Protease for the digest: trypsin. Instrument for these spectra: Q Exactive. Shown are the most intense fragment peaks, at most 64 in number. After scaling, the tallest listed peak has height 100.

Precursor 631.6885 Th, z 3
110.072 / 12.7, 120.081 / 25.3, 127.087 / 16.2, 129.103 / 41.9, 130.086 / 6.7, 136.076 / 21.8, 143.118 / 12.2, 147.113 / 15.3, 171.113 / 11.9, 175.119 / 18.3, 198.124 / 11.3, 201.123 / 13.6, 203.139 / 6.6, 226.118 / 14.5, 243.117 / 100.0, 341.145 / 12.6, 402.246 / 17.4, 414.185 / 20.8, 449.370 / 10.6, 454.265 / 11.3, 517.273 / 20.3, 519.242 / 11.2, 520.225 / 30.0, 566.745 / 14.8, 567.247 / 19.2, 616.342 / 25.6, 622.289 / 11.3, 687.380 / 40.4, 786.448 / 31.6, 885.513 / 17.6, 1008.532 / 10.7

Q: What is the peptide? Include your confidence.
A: DKPIPNETIVVAVDLNR
Match probability: 99%

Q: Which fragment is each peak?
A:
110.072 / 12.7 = unknown, 120.081 / 25.3 = unknown, 127.087 / 16.2 = unknown, 129.103 / 41.9 = unknown, 130.086 / 6.7 = unknown, 136.076 / 21.8 = unknown, 143.118 / 12.2 = unknown, 147.113 / 15.3 = unknown, 171.113 / 11.9 = unknown, 175.119 / 18.3 = y1, 198.124 / 11.3 = unknown, 201.123 / 13.6 = unknown, 203.139 / 6.6 = unknown, 226.118 / 14.5 = b2-H2O, 243.117 / 100.0 = unknown, 341.145 / 12.6 = internal PNE, 402.246 / 17.4 = y3, 414.185 / 20.8 = unknown, 449.370 / 10.6 = unknown, 454.265 / 11.3 = b4, 517.273 / 20.3 = y4, 519.242 / 11.2 = unknown, 520.225 / 30.0 = unknown, 566.745 / 14.8 = unknown, 567.247 / 19.2 = unknown, 616.342 / 25.6 = y5, 622.289 / 11.3 = unknown, 687.380 / 40.4 = y6, 786.448 / 31.6 = y7, 885.513 / 17.6 = y8, 1008.532 / 10.7 = b9

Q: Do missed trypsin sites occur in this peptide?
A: No site was missed.